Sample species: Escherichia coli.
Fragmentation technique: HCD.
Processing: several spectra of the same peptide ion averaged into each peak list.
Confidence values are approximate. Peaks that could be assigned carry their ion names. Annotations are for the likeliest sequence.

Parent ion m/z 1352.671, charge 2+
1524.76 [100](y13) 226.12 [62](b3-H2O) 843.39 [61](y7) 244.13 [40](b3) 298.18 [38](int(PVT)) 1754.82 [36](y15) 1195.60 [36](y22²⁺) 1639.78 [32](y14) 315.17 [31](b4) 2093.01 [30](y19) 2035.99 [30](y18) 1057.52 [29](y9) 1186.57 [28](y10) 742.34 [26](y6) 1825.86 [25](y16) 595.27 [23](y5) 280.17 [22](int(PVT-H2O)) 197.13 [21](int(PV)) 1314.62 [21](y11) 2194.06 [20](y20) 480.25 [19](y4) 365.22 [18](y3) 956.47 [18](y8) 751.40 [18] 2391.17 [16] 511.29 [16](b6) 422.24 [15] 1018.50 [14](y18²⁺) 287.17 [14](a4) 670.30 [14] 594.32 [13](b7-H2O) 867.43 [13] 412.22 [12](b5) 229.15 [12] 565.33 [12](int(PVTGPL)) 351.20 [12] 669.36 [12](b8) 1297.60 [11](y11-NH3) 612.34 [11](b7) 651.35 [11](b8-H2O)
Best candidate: ATAAPVTGPLADDPIQETITFDDFAK
ID confidence: secure, 99%
Also possible: none in contention
Mods: none
Monoisotopic mass: 2703.3279 Da
Bond coverage: 19 of 25
Order not fixed by the main ion series: A1-A3, P9-L10, P14-I15, F24-K26